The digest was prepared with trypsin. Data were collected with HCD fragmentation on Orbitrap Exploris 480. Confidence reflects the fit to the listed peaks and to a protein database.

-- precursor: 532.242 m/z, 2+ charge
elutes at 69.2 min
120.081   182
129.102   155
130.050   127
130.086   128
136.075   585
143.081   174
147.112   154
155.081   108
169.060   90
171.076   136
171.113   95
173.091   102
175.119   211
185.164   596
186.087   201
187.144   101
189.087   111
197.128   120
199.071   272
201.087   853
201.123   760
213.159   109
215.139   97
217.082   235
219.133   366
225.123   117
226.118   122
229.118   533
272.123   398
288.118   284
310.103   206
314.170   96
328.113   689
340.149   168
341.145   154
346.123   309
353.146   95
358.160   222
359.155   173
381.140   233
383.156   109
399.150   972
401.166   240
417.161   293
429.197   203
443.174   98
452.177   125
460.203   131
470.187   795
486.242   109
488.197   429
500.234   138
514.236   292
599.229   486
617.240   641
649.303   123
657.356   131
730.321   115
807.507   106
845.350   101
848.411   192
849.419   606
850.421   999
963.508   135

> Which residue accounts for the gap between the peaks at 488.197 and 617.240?
It works out to 129.043, which fits glutamate (E) (residue mass 129.043).

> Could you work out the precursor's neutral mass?
The calculation (m/z − 1.00728) × 2 returns 1062.469 Da.

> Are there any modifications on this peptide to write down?
Negative.

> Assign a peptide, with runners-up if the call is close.
ESEAAEIDIS
Estimated confidence: firm, 99%

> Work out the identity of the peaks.
189.087 -> a2; 199.071 -> b2-H2O; 201.123 -> y2-H2O; 217.082 -> b2; 219.133 -> y2; 272.123 -> EAA internal; 288.118 -> SEA internal; 314.170 -> AEI internal; 328.113 -> b3-H2O; 340.149 -> EID-H2O internal; 346.123 -> b3; 358.160 -> EID internal; 359.155 -> SEAA internal; 399.150 -> b4-H2O; 401.166 -> EAAE internal; 417.161 -> b4; 429.197 -> AEID internal; 460.203 -> a5; 470.187 -> b5-H2O; 488.197 -> b5; 599.229 -> b6-H2O; 617.240 -> b6; 730.321 -> b7; 845.350 -> b8

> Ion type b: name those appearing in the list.
b2, b3, b4, b5, b6, b7 and b8.

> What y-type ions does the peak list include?
y2.